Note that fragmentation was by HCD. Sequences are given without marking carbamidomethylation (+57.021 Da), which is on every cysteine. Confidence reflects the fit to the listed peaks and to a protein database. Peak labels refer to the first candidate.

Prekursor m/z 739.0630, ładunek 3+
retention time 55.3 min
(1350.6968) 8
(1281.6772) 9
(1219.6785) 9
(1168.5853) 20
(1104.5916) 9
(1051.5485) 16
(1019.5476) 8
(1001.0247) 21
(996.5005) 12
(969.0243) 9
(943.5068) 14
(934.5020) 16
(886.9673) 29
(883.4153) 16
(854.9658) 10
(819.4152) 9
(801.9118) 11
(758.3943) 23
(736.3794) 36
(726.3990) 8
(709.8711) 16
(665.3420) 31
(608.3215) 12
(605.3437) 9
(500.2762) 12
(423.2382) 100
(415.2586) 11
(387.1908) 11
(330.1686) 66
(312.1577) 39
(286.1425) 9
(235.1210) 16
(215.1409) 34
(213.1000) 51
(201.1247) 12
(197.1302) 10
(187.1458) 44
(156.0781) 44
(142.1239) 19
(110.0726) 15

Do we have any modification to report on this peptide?
Yes. Modification entry: oxidation on M14.

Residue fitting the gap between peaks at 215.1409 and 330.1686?
The spacing of 115.0277 matches aspartate (D), whose residue mass is 115.0269.

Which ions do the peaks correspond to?
156.0781: y1, 213.1000: y2, 423.2382: y4, 608.3215: y6, 665.3420: y7, 736.3794: y8, 883.4153: y9, 996.5005: y10, 1168.5853: y12, 1281.6772: y13, 709.8711: y14++, 758.3943: y15++, 801.9118: y16++, 886.9673: y18++, 943.5068: y19++, 1001.0247: y20++, 1051.5485: y21++, 215.1409: b2, 330.1686: b3, 500.2762: b5, 934.5020: b9, 1219.6785: b12, 819.4152: y9-CH4SO, 1104.5916: y12-CH4SO, 726.3990: y15-CH4SO++, 854.9658: y18-CH4SO++, 969.0243: y20-CH4SO++, 1019.5476: y21-CH4SO++, 197.1302: b2-H2O, 312.1577: b3-H2O, 187.1458: a2, 201.1247: internal LS, 235.1210: internal PH, 286.1425: internal DLG, 387.1908: internal TDLG, 110.0726: immonium H

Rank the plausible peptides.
{"ITDLGLSPHLTALM(ox)AGGQPLGH": 0.99}

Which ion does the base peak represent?
m/z 423.2382 = y4; the last 4 residues (PLGH), charge 1+.

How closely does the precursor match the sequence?
Using the theoretical m/z of 739.0562, one obtains an error of +9.2 ppm.

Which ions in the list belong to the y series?
y1, y2, y4, y6, y7, y8, y9, y10, y12, y13, y14, y15, y16, y18, y19, y20 and y21.

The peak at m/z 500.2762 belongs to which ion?
The ion at m/z 500.2762 is b5, corresponding to the first 5 residues (ITDLG), charge 1+.